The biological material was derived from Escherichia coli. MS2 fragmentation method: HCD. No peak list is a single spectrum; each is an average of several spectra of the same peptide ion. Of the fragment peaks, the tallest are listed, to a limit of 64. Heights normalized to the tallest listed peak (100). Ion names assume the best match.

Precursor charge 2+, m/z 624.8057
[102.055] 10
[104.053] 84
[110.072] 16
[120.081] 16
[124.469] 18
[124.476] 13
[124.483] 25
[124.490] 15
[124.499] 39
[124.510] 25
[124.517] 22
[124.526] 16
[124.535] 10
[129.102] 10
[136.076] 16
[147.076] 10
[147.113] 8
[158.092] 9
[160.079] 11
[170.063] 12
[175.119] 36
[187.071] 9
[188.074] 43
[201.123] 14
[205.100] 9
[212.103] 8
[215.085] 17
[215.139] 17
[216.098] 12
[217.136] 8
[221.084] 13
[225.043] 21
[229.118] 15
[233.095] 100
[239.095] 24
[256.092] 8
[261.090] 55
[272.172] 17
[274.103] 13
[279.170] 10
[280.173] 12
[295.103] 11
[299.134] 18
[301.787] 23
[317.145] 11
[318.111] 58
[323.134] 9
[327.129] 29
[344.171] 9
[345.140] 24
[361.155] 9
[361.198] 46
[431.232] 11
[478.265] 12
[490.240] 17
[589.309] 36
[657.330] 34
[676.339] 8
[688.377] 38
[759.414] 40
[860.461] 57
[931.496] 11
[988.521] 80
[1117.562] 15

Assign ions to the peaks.
102.055	E immonium
104.053	M immonium
158.092	y1-NH3
175.119	y1
187.071	EG internal
201.123	VE-CO internal
229.118	VE internal
233.095	a2
261.090	b2
318.111	b3
344.171	y2-NH3
361.198	y2
490.240	y3
589.309	y4
688.377	y5
759.414	y6
860.461	y7
931.496	y8
988.521	y9
1117.562	y10

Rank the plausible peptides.
MEGATAVVEWR
Confidence: 0.99

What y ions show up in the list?
y1, y2, y3, y4, y5, y6, y7, y8, y9 and y10.

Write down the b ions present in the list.
b2 and b3.

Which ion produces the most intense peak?
The identity of the m/z 233.095 peak is a2: the first 2 residues (ME), charge 1+, minus CO.

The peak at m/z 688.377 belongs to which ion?
The signal at m/z 688.377 is annotated y5: the last 5 residues (VVEWR), charge 1+.